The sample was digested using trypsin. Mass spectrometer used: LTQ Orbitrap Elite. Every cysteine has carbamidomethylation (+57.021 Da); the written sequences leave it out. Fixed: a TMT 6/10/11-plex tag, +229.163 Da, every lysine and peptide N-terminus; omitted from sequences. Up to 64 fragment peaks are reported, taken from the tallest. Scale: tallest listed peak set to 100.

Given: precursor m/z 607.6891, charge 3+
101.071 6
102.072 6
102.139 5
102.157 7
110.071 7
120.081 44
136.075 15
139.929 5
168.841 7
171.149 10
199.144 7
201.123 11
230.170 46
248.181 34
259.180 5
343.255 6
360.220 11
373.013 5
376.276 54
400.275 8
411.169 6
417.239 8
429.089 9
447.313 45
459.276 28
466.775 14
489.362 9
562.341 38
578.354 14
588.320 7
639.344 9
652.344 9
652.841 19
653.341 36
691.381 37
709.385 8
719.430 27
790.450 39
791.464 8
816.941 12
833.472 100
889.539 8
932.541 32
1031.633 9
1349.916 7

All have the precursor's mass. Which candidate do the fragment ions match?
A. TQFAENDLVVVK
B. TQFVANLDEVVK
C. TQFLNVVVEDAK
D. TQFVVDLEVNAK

Selected: C, TQFLNVVVEDAK.

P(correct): 0.99
Fragment assignments: 101.071 [Imm-Q] | 120.081 [Imm-F] | 171.149 [int. VV-CO] | 199.144 [int. VV] | 230.170 [whole tag] | 376.276 [y1] | 447.313 [y2] | 459.276 [b2] | 562.341 [y3] | 578.354 [a3] | 691.381 [y4] | 719.430 [b4] | 790.450 [y5] | 833.472 [b5] | 932.541 [b6]